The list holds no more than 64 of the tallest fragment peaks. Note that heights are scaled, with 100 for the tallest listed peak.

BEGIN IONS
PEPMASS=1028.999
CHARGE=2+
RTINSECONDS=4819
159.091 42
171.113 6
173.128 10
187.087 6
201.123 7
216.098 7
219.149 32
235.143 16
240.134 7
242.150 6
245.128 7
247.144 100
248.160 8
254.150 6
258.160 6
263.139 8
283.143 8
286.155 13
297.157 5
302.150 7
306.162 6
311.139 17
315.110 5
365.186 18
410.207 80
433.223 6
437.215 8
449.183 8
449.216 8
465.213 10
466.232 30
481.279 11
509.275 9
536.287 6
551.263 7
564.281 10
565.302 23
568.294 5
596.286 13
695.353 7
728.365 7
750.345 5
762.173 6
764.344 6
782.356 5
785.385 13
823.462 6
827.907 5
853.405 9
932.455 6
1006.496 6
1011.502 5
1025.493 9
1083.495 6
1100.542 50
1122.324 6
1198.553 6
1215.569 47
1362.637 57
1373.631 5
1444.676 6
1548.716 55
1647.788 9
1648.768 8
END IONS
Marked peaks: 248.160 [y2 +TK], 466.232 [y4 +SM], 565.302 [y5 +V], 728.365 [y6 +Y], 785.385 [y7 +G], 932.455 [y8 +F], 1100.542 [y10 +AP], 1215.569 [y11 +D], 1362.637 [y12 +F], 1548.716 [y13 +W], 1647.788 [y14 +V], 247.144 [b2 +VF], 410.207 [b3 +Y], 509.275 [b4 +V], 695.353 [b5 +W], 1011.502 [y9-H2O], 1198.553 [y11-NH3], 219.149 [a2], 481.279 [a4], 235.143 [internal YV-CO], 245.128 [internal PF], 258.160 [internal VW-CO], 263.139 [internal YV], 283.143 [internal FY-CO], 286.155 [internal VW], 302.150 [internal PFG], 311.139 [internal FY], 433.223 [internal VWF], 449.183 [internal WFD], 449.216 [internal YVW], 465.213 [internal PFGY], 564.281 [internal PFGYV], 596.286 [internal FYVW], 159.091 [imm W]
Suggested sequence: VFYVWFDAPFGYVSMTK (confidence 0.99)
PTMs: none
Calculated monoisotopic mass: 2055.9805 Da
Explained intensity: 78%
Backbone bonds with an ion: 12 of 16
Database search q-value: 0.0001
Precursor neutral mass: 2055.983 Da
Order not fixed by the main ion series: V1-F2, A8-P9, S14-M15, T16-K17

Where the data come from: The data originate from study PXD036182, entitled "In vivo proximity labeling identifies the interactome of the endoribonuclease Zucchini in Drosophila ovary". The sample was sourced from Drosophila melanogaster. Recorded for this sample: material: ovary; genotype: transgenic Zucchini-TurboID; treatment: bait: Zucchini-TurboID; extract: streptavidin-enriched biotinylated peptides. Digestion protease: trypsin. Spectra were acquired by HCD fragmentation; the instrument was Orbitrap Eclipse.